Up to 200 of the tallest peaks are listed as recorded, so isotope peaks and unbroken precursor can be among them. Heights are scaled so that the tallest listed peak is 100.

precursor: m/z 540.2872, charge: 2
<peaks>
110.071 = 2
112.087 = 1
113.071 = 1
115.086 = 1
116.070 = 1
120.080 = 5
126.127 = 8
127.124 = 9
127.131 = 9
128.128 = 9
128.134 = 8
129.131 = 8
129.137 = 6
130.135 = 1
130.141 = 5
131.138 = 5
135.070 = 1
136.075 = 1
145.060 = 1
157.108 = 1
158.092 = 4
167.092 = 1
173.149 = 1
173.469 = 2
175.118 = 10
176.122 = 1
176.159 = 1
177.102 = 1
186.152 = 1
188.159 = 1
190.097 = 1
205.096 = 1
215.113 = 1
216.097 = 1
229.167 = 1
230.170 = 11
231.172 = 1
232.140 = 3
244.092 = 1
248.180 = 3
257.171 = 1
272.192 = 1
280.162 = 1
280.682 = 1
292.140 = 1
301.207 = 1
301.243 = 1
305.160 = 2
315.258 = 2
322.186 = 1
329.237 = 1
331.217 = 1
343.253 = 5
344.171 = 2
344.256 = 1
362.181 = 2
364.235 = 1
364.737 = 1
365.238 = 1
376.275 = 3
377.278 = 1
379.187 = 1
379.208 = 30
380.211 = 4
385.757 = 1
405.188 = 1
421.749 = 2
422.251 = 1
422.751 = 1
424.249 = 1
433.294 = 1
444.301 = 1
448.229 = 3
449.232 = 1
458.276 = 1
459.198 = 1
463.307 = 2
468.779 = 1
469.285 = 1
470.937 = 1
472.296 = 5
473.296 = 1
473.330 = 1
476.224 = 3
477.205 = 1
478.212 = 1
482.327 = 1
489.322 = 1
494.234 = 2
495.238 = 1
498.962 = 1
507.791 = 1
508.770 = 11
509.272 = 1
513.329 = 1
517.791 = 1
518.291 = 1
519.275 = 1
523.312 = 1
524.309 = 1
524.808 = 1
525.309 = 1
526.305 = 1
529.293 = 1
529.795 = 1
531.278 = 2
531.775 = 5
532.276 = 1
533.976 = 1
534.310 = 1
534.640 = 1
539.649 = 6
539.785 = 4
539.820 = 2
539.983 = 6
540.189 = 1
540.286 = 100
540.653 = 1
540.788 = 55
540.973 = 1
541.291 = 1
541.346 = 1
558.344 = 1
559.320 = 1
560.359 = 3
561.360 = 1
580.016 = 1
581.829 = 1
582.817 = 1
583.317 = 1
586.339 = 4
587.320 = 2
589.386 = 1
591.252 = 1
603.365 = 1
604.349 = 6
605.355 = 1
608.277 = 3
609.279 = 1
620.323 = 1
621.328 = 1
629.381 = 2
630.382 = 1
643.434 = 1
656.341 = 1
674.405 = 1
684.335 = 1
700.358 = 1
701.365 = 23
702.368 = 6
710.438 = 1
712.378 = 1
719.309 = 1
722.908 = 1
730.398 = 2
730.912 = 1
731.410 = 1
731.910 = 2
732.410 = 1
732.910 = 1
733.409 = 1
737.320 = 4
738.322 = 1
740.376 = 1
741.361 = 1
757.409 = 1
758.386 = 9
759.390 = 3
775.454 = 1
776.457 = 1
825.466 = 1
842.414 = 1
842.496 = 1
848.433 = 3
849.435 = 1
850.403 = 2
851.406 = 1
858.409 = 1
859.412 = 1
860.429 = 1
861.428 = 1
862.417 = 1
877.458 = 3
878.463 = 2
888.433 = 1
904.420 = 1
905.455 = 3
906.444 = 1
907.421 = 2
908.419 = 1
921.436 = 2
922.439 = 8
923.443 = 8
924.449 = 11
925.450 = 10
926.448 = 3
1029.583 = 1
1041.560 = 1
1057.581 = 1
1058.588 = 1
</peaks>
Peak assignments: 175.12 [y1+ +R], 494.23 [y4+ +GFD], 608.28 [y6+ +GG], 737.32 [y7+ +E], 343.25 [b1+ +(tmt)-L], 472.30 [b2+ +E], 586.34 [b4+ +GG], 905.46 [b7+ +GFD], 157.11 [y1-H2O+], 158.09 [y1-NH3+], 476.22 [y4-H2O+], 477.21 [y4-NH3+], 591.25 [y6-NH3+], 719.31 [y7-H2O+], 315.26 [a1+], 444.30 [a2+], 558.34 [a4+], 877.46 [a7+], 531.28 [precursor-H2O++], 531.78 [precursor-NH3++], 540.29 [precursor++], 244.09 [internal EGG], 112.09 [Imm-R-NH3], 120.08 [Imm-F], 230.17 [cleaved tag], 126.13 [reporter], 127.12 [reporter], 127.13 [reporter], 128.13 [reporter], 128.13 [reporter], 129.13 [reporter], 129.14 [reporter], 130.14 [reporter], 130.14 [reporter], 131.14 [reporter], 176.12 [y1+ isotope], 231.17 [cleaved tag isotope], 344.26 [b1+ isotope], 473.30 [b2+ isotope], 478.21 [y4-NH3+ isotope], 495.24 [y4+ isotope], 532.28 [precursor-NH3++ isotope], 540.79 [precursor++ isotope], 541.29 [precursor++ 2nd isotope], 609.28 [y6+ isotope], 738.32 [y7+ isotope], 878.46 [a7+ isotope]
Hits:
  (tmt)-LEGGGFDR, moderate, 65%
  (tmt)-LEGGGDFR, very weak, 20%
Observed mass: 1078.560 Da

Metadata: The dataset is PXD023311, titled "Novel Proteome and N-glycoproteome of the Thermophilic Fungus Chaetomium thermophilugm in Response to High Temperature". Sample organism: Thermochaetoides thermophila. Experimental condition: strain: CGMCC 3.17990; material: mycelium; medium: CCM medium; time: 3 days growth; temperature: 30, 50 and 55 °C mixed in one TMT set; fraction: 7. Digestion: trypsin. Mass spectrometer Q Exactive Plus, fragmentation HCD.